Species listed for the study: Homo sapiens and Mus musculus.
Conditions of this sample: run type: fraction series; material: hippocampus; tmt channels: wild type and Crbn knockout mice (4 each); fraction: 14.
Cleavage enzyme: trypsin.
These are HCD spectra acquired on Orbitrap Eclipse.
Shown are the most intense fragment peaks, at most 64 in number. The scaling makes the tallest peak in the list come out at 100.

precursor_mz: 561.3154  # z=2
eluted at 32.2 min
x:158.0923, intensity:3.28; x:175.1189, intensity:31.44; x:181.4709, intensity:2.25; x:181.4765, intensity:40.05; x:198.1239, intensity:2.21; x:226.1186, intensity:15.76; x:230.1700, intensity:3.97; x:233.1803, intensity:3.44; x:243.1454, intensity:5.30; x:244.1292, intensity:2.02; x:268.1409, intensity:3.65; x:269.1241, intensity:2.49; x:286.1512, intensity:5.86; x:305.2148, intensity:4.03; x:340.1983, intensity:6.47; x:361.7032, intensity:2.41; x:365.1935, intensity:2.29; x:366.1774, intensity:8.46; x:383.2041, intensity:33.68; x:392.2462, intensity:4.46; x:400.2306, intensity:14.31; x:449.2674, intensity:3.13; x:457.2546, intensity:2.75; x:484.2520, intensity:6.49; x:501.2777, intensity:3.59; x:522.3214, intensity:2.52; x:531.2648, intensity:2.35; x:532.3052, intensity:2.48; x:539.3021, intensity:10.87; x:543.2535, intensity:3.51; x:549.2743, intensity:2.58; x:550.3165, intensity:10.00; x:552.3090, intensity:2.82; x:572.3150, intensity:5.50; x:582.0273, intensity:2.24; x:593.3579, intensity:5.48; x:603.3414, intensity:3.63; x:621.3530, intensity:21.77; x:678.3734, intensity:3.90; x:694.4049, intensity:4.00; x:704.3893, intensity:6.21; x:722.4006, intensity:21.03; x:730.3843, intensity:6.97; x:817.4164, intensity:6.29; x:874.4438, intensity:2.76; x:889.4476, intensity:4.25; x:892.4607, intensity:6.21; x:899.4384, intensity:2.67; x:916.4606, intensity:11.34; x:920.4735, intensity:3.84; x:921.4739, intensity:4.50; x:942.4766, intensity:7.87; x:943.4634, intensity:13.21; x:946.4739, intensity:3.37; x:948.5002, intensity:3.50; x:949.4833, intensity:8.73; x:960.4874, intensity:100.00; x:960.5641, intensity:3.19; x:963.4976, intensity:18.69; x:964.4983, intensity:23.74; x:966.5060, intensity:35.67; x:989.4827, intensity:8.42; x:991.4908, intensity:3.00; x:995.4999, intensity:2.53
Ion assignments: y1 at 175.1189 | y3 at 400.2306 | y4 at 501.2777 | y5 at 572.3150 | y7 at 730.3843 | b1 at 392.2462 | b2 at 449.2674 | b3 at 550.3165 | b4 at 621.3530 | b5 at 722.4006 | y1-NH3 at 158.0923 | y2-NH3 at 286.1512 | y3-NH3 at 383.2041 | y4-NH3 at 484.2520 | b3-H2O at 532.3052 | b4-H2O at 603.3414 | b5-H2O at 704.3893 | a3 at 522.3214 | a4 at 593.3579 | a5 at 694.4049 | parent-H2O(2+) at 552.3090 | intact tag at 305.2148
Proposed peptide: [+304.2071]-SGTATPQR
Certainty: near certain
PTMs: a TMTpro tag on the N-terminus | Calculated monoisotopic mass: 1120.6161 Da | Precursor mass error: +0.1 ppm | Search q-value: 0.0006 | Residues the ladder does not order: P6-Q7